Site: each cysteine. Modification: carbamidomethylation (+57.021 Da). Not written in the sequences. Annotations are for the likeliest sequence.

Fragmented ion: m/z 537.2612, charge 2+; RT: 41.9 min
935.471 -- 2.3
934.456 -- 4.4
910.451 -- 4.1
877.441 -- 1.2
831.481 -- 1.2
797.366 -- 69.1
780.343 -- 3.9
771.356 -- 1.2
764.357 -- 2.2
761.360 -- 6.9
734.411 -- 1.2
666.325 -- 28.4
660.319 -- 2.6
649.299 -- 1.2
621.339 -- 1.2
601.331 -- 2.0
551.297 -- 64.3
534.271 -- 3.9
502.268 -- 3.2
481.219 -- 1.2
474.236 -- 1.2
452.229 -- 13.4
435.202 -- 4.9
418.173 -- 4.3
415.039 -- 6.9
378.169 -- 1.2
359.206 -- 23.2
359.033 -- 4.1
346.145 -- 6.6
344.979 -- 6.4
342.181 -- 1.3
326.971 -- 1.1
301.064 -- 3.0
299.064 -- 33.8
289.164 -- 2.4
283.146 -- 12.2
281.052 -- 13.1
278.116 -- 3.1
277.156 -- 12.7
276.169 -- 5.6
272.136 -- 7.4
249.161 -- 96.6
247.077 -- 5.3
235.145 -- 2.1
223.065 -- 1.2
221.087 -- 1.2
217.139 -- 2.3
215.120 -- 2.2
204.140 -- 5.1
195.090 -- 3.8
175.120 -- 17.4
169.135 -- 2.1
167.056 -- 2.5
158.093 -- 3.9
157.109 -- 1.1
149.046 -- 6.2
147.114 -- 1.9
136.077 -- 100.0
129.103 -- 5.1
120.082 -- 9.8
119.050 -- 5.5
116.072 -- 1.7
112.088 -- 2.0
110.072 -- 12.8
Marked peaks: 112.088: imm. R-NH3; 136.077: imm. Y; 157.109: y1-H2O; 158.093: y1-NH3; 175.120: y1; 247.077: internal MD; 249.161: a2; 272.136: y2-NH3; 277.156: b2; 278.116: internal YN; 289.164: y2; 346.145: internal MDV; 378.169: internal DVY; 435.202: y3-NH3; 452.229: y3; 534.271: y4-NH3; 551.297: y4; 649.299: y5-NH3; 666.325: y5; 780.343: y6-NH3; 797.366: y6; 910.451: y7
Ranking:
1) YIMDVYNR - 99%
PTMs: none; Calculated mass: 1072.5012 Da; Error: +6.2 ppm; Precursor neutral mass: 1072.508 Da

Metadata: The sample was sourced from Homo sapiens. The fragments were produced by HCD.